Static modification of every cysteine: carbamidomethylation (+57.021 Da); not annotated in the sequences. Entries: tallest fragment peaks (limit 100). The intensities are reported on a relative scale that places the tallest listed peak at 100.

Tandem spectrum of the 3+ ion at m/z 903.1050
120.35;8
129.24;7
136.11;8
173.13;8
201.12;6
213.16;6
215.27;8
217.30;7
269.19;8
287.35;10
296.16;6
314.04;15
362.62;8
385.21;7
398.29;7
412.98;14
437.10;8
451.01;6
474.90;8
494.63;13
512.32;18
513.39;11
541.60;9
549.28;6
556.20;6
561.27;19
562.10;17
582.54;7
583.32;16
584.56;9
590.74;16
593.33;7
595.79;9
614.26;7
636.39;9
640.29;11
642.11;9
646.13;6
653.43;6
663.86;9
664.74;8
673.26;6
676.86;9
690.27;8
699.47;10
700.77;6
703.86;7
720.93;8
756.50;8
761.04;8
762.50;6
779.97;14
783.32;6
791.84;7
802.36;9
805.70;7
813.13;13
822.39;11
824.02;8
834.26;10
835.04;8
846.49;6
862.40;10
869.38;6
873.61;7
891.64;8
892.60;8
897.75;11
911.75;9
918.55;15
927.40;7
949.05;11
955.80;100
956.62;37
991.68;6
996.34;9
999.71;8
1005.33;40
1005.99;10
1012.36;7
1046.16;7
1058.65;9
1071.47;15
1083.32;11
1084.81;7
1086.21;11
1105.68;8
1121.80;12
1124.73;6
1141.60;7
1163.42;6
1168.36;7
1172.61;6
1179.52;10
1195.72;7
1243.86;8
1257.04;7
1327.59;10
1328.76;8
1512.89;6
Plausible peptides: {"N[+0.9840]GNPDTVVPGLMALGEAACVSVHGANR": 0.50, "NGN[+0.9840]PDTVVPGLMALGEAACVSVHGANR": 0.05}
The fragments leave the site open.
Assigned peaks under the best match:
y6	653.43
y9	999.71
y11	1141.60
y13	1327.59
y14 2+	720.93
y15 2+	756.50
y19 2+	955.80
y20 2+	1005.33
b2	173.13
b7	699.47
y16-H2O 2+	813.13
b12-NH3	1179.52
y8-NH3 or y16 2+	822.39
y13 iso1	1328.76

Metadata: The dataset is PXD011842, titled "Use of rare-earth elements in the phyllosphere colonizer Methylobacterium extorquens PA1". The sample was prepared from Methylorubrum extorquens PA1. Sample conditions: strain: PA1; material: bacterial cells. The digest was prepared with trypsin. Fragmentation was carried out by HCD, with Orbitrap Fusion as the instrument. MS2 resolution: low (0.5 m/z tolerance).